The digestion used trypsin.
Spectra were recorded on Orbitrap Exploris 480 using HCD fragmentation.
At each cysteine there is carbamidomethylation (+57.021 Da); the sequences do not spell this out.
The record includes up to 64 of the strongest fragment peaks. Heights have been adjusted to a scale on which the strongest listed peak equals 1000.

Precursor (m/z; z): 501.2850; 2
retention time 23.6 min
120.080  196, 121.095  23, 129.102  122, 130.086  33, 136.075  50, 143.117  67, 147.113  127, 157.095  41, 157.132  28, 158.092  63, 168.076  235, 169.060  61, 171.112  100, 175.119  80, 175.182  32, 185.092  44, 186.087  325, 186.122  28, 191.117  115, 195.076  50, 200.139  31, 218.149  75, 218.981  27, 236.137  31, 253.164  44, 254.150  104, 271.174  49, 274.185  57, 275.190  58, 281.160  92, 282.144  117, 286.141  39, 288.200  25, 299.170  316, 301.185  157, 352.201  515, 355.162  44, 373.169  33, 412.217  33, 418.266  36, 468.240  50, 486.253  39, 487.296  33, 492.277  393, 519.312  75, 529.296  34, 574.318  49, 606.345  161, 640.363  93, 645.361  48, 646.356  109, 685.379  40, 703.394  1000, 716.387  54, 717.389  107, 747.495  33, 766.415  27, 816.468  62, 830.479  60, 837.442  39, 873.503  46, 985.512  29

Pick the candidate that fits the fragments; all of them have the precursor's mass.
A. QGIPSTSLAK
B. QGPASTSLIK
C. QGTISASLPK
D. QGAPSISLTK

A, which is QGIPSTSLAK. Matched b and y ions: 10 for A, 4 for B, 4 for C and 4 for D.

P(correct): 99%
Peak labels:
129.102 → y1-H2O
130.086 → y1-NH3
143.117 → int. GI-CO
147.113 → y1
157.095 → int. PS-CO
158.092 → a2
168.076 → b2-H2O
169.060 → b2-NH3
171.112 → int. GI
185.092 → int. PS
186.087 → b2
200.139 → y2-H2O
218.149 → y2
271.174 → a3
281.160 → b3-H2O
282.144 → b3-NH3
286.141 → int. PST
299.170 → b3
352.201 → y7²⁺
373.169 → int. PSTS
418.266 → y4
486.253 → int. PSTSL
492.277 → precursor-H2O²⁺
519.312 → y5
606.345 → y6
685.379 → y7-H2O
703.394 → y7
766.415 → b8-H2O
837.442 → b9-H2O
873.503 → y9